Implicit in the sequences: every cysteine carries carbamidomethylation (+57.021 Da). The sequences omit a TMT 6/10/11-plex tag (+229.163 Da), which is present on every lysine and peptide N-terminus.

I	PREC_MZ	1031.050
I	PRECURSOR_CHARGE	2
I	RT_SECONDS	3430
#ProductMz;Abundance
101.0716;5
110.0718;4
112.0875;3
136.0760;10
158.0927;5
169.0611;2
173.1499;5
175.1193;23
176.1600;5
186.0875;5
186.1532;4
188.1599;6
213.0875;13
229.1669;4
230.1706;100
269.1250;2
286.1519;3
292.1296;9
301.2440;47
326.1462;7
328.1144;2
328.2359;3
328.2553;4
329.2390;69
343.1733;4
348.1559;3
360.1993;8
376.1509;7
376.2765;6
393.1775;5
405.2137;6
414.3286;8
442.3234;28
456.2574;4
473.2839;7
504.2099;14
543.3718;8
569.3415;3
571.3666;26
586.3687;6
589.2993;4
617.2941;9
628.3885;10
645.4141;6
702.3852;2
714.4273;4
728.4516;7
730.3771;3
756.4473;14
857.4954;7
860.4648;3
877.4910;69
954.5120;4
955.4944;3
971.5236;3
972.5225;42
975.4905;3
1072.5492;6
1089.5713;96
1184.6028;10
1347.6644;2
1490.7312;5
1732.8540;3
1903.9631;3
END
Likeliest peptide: VIEGQTDPDYQLLGQR [0.99]
Modified residues: only the fixed ones
Monoisotopic mass: 2060.0741 Da
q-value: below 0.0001
Taxon: Mus musculus
Observed mass: 2060.085 Da
Order not shown by the fragments: P8-D9, G14-Q15
Fragment assignments: 230.1706 [intact tag], 1089.5713 [y9], 329.2390 [b1], 877.4910 [y7], 301.2440 [a1], 972.5225 [b7], 442.3234 [b2], 571.3666 [b3], 175.1193 [y1], 504.2099 [internal PDYQ], 756.4473 [b5], 213.0875 [internal DP], 628.3885 [b4], 1184.6028 [b9], 136.0760 [Imm-Y], 292.1296 [internal YQ], 617.2941 [internal PDYQL], 360.1993 [y3], 414.3286 [a2], 543.3718 [a3], 376.1509 [internal PDY], 473.2839 [y4], 728.4516 [a5], 857.4954 [b6], 405.2137 [internal YQL], 586.3687 [y5], 1072.5492 [y9-NH3], 186.0875 [internal GQ], 1490.7312 [y13], 101.0716 [Imm-Q], 158.0927 [y1-NH3], 343.1733 [y3-NH3], 456.2574 [y4-NH3], 714.4273 [y6], 954.5120 [b7-H2O], 286.1519 [y2-NH3], 112.0875 [Imm-R-NH3], 975.4905 [y8-NH3], 860.4648 [y7-NH3], 1732.8540 [y15], 955.4944 [b7-NH3], 569.3415 [y5-NH3], 730.3771 [internal PDYQLL], 328.1144 [internal DPD], 1347.6644 [b10]

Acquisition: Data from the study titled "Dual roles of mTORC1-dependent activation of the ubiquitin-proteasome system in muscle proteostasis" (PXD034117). This sample is of Mus musculus origin. The sample: material: skeletal muscle. The peptides result from digestion with trypsin. For these measurements the instrument was Q Exactive HF.